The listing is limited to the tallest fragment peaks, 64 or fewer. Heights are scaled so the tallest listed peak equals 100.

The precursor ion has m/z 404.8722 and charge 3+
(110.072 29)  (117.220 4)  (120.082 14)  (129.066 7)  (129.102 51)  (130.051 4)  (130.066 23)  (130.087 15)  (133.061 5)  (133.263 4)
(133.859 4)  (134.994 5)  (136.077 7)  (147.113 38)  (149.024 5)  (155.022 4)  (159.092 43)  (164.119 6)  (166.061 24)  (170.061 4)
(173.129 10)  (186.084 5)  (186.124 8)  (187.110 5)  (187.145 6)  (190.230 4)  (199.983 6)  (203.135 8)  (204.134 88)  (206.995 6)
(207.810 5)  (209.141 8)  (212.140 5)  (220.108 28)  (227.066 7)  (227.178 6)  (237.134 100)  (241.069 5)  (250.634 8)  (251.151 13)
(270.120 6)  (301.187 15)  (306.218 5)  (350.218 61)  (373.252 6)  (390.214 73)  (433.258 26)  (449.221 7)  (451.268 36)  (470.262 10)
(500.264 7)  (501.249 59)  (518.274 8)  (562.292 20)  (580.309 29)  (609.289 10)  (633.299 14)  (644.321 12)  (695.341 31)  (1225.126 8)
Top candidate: VHLTEDQWGK
Reliability: 0.99
Chemical formula: C54H81N15O17; Calculated monoisotopic mass: 1211.5935 Da; Error: +1.1 ppm; Protein match: E3 ubiquitin-protein ligase TRIM9 (TRIM9, Q9C026); Protein positions: 393-402; Species: Homo sapiens; Order not fixed by the main ion series: V1-H2
Interpreted peaks: 147.11 (y_1), 204.13 (y_2), 390.21 (y_3), 518.27 (y_4), 633.30 (y_5), 237.13 (b_2), 350.22 (b_3), 451.27 (b_4), 580.31 (b_5), 695.34 (b_6), 129.10 (y_1-18), 130.09 (y_1-17), 186.12 (y_2-18), 187.11 (y_2-17), 500.26 (y_4-18), 501.25 (y_4-17), 433.26 (b_4-18), 562.29 (b_5-18), 209.14 (a_2), 251.15 (int HL), 110.07 (immonium H), 159.09 (immonium W)

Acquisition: Sample species: Homo sapiens. Protease for the digest: trypsin. Fragmentation used: HCD.